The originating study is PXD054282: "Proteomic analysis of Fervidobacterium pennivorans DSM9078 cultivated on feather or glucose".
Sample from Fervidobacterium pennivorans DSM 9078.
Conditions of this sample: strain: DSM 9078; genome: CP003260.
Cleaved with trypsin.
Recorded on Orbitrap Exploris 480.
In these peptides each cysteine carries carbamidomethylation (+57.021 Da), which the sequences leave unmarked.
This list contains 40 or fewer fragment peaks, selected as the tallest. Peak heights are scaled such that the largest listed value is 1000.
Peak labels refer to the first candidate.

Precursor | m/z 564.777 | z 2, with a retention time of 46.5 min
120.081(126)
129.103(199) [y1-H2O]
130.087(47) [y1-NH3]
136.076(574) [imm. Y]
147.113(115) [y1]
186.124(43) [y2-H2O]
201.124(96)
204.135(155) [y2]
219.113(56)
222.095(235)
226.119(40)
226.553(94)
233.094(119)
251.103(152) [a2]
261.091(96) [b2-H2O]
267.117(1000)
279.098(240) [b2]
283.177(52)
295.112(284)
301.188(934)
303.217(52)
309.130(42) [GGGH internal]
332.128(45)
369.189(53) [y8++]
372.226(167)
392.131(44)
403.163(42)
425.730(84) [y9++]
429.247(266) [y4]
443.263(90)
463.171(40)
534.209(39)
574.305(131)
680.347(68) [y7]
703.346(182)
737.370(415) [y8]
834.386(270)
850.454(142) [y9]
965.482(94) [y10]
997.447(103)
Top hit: YDIGGGHPQGK 0.98
Mods: none
Matched intensity: 40%
Bonds covered: 7 of 10
Species: Fervidobacterium pennivorans
Observed mass: 1127.539 Da
Cleavage: one end was not made by the enzyme
Residues whose order the peaks leave open: G5-H7, P8-Q9